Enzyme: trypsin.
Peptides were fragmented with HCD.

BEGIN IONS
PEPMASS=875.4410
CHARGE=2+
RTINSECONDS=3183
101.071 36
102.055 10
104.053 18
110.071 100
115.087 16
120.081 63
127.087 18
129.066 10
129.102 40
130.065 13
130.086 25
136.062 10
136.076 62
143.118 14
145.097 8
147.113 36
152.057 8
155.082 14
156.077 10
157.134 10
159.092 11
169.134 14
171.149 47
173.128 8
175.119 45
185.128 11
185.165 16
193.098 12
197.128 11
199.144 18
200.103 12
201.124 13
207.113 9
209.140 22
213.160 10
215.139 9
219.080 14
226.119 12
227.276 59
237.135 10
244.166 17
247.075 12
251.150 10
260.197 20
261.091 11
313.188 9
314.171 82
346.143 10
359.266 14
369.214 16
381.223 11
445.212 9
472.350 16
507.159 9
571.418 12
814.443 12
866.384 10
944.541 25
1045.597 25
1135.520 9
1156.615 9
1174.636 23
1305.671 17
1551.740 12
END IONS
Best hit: VVDMMETGSNDVLVIK (0.50); VVDMMETGSNDVIVIK (0.50)
These differ only by I and L, which have the same mass.
Fragment assignments, taking the likeliest candidate: {"314.171": "b3", "171.149": "a2", "129.102": "y1-H2O", "147.113": "y1", "944.541": "y9", "1045.597": "y10", "130.086": "y1-NH3", "1174.636": "y11", "260.197": "y2", "199.144": "b2", "104.053": "immonium M", "1305.671": "y12", "472.350": "y4", "359.266": "y3", "1551.740": "y14", "571.418": "y5", "102.055": "immonium E", "346.143": "int. VDM", "507.159": "int. DMME", "445.212": "b4", "1156.615": "y11-H2O"}